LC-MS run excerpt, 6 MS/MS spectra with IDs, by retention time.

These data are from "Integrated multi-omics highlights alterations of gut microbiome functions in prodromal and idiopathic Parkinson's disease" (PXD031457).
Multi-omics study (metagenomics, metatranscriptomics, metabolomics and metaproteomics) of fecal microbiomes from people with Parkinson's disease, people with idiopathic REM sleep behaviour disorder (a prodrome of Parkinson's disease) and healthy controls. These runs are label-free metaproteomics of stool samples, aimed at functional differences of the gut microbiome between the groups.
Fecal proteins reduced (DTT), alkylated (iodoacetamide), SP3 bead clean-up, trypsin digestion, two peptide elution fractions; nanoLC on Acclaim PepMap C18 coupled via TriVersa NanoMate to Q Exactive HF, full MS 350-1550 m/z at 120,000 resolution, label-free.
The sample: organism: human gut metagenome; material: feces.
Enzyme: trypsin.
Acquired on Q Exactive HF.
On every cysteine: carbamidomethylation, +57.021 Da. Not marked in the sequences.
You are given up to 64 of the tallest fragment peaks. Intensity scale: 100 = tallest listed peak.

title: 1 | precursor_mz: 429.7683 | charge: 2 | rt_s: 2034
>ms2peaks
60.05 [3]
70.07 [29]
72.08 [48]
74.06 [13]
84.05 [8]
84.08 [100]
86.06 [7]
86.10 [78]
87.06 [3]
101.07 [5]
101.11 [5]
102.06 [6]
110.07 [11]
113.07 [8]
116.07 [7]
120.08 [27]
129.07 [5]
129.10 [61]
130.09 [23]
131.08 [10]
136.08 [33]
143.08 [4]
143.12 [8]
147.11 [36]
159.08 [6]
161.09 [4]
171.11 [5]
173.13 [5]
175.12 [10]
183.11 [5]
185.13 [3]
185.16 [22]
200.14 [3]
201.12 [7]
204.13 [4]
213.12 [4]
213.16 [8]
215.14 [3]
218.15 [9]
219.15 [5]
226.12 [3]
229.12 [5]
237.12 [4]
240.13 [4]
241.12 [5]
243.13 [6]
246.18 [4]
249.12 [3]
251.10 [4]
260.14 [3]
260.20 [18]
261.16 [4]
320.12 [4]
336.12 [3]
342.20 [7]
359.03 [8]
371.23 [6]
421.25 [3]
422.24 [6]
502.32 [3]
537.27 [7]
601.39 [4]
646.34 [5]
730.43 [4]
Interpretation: KEVIELK
Certainty: confident, 98%
Could also be: n/a
Intensity explained: 55%
Order not fixed by the main ion series: I4-E5
Peaks accounted for:
72.08  V immonium
84.05  E-H2O immonium
84.08  K-NH3 immonium
86.10  L/I immonium
101.11  a1+
102.06  E immonium
129.10  y1-H2O+
130.09  y1-NH3+
147.11  y1+
240.13  b2-H2O+
241.12  b2-NH3+
260.20  y2+
342.20  int. EVI
371.23  y3-H2O+
421.25  precursor-NH3++
502.32  y4+
601.39  y5+
730.43  y6+

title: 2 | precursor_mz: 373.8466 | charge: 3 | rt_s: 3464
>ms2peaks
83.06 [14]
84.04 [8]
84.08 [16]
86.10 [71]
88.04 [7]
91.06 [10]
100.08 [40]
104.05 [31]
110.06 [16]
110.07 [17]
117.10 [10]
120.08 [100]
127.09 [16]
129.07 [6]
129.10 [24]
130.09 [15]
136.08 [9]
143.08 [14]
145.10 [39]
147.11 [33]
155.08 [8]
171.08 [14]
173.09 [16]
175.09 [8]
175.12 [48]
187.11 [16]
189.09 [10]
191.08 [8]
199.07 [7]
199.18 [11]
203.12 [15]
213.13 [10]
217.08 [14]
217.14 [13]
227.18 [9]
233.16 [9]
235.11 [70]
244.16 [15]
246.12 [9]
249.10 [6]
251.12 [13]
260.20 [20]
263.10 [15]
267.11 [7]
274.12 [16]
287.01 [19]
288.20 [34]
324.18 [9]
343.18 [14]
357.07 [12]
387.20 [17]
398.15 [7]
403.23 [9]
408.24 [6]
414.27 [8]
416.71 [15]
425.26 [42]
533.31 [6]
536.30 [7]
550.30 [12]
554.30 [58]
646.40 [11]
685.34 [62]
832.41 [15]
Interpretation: ATDFMEHLR
Certainty: confident, 99%
Could also be: n/a
Intensity explained: 60%
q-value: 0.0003
Order not fixed by the main ion series: A1-T2
Peaks accounted for:
84.04  E-H2O immonium
86.10  L/I immonium
88.04  D immonium
104.05  M immonium
110.07  H immonium
120.08  F immonium
145.10  a2+
155.08  b2-H2O+
173.09  b2+
175.12  y1+
189.09  int. TD-CO
199.07  int. TD-H2O
213.13  y3++
217.08  int. TD
235.11  int. DF-CO
249.10  int. EH-H2O
263.10  int. DF
267.11  int. EH
288.20  y2+
343.18  y5++
398.15  int. MEH
408.24  y3-NH3+
416.71  y6++
425.26  y3+
536.30  y4-H2O+
554.30  y4+
685.34  y5+
832.41  y6+

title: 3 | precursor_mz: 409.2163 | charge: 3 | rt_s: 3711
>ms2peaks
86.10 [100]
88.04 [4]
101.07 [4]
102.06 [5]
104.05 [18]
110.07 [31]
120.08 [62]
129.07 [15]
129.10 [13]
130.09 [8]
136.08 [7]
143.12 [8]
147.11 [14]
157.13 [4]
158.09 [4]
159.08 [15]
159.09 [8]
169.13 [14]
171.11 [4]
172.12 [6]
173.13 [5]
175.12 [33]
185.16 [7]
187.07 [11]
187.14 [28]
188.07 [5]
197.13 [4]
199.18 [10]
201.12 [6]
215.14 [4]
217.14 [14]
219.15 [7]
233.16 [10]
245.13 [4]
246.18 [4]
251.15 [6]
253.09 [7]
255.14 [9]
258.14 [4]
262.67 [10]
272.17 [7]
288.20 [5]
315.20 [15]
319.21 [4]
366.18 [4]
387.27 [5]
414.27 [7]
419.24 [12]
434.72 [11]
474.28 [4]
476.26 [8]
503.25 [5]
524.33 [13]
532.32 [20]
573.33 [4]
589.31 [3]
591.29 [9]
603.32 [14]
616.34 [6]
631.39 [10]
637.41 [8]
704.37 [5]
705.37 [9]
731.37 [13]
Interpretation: MLLHDINVDR
Certainty: confident, 99%
Could also be: n/a
Intensity explained: 35%
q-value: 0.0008
Order not fixed by the main ion series: M1-L2, N7-D9
Peaks accounted for:
86.10  L/I immonium
88.04  D immonium
104.05  M immonium
110.07  H immonium
158.09  y1-NH3+
175.12  y1+
217.14  a2+
245.13  b2+
366.18  int. LHD
434.72  y7++
503.25  y4+
616.34  y5+
705.37  b6-H2O+
731.37  y6+

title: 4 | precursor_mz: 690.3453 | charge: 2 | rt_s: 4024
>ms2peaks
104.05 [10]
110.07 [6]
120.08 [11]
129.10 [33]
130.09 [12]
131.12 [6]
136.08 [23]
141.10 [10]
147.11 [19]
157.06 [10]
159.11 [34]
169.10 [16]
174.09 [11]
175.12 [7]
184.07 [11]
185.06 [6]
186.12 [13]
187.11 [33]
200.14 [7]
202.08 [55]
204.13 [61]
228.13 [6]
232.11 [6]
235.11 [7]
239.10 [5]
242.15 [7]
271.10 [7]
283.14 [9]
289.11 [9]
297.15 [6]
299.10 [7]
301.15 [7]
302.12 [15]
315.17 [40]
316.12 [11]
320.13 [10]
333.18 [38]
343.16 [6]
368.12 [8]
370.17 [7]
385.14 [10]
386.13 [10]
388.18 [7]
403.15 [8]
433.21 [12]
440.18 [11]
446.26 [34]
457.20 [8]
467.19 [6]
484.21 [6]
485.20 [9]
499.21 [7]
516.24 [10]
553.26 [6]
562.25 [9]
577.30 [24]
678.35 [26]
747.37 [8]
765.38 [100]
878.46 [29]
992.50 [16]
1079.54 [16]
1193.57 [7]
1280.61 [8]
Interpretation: VSNSNISTMLEGK
Certainty: confident, 99%
Could also be: n/a
Intensity explained: 78%
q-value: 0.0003
Order not fixed by the main ion series: none
Peaks accounted for:
104.05  M immonium
129.10  y1-H2O+
130.09  y1-NH3+
147.11  y1+
159.11  a2+
169.10  b2-H2O+
174.09  int. SN-CO
184.07  int. SN-H2O
186.12  y2-H2O+
187.11  b2+
200.14  int. NI-CO
202.08  int. SN
204.13  y2+
228.13  int. NI
271.10  int. SNS-H2O
283.14  b3-H2O+
289.11  int. SNS
301.15  b3+
302.12  int. STM-H2O
315.17  y3-H2O+
316.12  int. NSN
320.13  int. STM
333.18  y3+
370.17  b4-H2O+
388.18  b4+
433.21  int. ISTM
446.26  y4+
484.21  b5-H2O+
485.20  b5-NH3+
577.30  y5+
678.35  y6+
747.37  y7-H2O+
765.38  y7+
878.46  y8+
992.50  y9+
1079.54  y10+
1193.57  y11+
1280.61  y12+

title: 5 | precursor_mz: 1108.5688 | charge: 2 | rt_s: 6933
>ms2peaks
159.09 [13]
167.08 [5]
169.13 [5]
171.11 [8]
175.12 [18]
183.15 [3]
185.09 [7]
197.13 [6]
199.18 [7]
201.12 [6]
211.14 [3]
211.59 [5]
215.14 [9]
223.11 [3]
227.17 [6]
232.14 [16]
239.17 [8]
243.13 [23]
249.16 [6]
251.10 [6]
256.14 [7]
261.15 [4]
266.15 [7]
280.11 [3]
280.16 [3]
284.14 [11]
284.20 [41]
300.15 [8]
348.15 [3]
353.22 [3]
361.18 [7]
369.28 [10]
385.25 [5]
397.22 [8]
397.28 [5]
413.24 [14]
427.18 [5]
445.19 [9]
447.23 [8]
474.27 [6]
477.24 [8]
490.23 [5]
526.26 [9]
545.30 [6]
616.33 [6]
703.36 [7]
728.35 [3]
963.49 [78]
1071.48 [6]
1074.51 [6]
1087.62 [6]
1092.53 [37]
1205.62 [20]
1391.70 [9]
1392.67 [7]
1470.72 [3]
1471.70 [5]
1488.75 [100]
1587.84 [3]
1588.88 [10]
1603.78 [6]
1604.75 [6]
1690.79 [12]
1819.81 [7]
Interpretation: LGIIESDPWLEPYSAAIEGR
Certainty: confident, 99%
Could also be: n/a
Intensity explained: 79%
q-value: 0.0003
Order not fixed by the main ion series: L1-G2, P12-Y13
Peaks accounted for:
159.09  W immonium
171.11  b2+
175.12  y1+
199.18  int. II-CO
215.14  int. IE-CO
223.11  int. YS-CO
227.17  int. II
232.14  y2+
243.13  int. IE
251.10  int. YS
256.14  int. PW-CO
284.14  int. PW
284.20  b3+
300.15  int. IEG
348.15  int. PYS
361.18  y3+
369.28  a4+
397.22  int. PWL
397.28  b4+
413.24  int. GIIE
445.19  int. IESD
474.27  y4+
490.23  int. PYSAA
526.26  int. PWLE
545.30  y5+
616.33  y6+
703.36  y7+
963.49  y9+
1074.51  y10-H2O+
1092.53  y10+
1205.62  y11+
1391.70  y12+
1470.72  y13-H2O+
1471.70  y13-NH3+
1488.75  y13+
1603.78  y14+
1690.79  y15+

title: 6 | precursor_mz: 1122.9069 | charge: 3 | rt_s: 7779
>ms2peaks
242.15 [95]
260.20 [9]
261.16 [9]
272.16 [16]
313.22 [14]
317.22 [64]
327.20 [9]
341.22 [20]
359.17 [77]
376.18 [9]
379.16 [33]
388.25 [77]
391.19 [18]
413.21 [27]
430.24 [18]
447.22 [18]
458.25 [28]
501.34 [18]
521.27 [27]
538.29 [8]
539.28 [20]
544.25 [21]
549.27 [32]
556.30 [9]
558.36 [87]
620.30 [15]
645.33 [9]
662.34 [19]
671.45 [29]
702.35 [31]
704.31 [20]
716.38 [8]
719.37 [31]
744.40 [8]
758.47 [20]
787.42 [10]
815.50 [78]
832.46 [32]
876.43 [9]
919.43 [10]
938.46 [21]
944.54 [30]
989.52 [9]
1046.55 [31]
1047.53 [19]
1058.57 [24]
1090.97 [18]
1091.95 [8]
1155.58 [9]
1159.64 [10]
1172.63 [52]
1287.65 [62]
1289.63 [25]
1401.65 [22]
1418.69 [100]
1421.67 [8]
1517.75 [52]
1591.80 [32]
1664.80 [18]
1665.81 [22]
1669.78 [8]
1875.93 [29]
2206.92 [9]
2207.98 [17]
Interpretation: AVAVTNYIVDLFANPNFVMDNNEGSLGLAGLK
Certainty: confident, 99%
Could also be: n/a
Intensity explained: 77%
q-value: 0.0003
Order not fixed by the main ion series: A1-A3, T5-N6, V9-D10, F12-N14, P15-N16, L31-K32
Peaks accounted for:
242.15  b3+
260.20  y2+
261.16  int. LF
272.16  int. AVT
313.22  a4+
317.22  y3+
341.22  b4+
359.17  int. PNF
376.18  int. DLF
379.16  int. TNY
388.25  y4+
391.19  int. NYI
447.22  int. DLFA
501.34  y5+
538.29  b6-H2O+
539.28  b6-NH3+
556.30  b6+
558.36  y6+
671.45  y7+
702.35  b7-NH3+
704.31  int. PNFVMD
719.37  b7+
758.47  y8+
815.50  y9+
832.46  b8+
938.46  y18++
944.54  y10+
1046.55  b10+
1058.57  y11+
1155.58  y12-NH3+
1159.64  b11+
1172.63  y12+
1287.65  y13+
1401.65  y14-NH3+
1418.69  y14+
1517.75  y15+
1664.80  y16+
1665.81  y16+ isotope
1875.93  y18+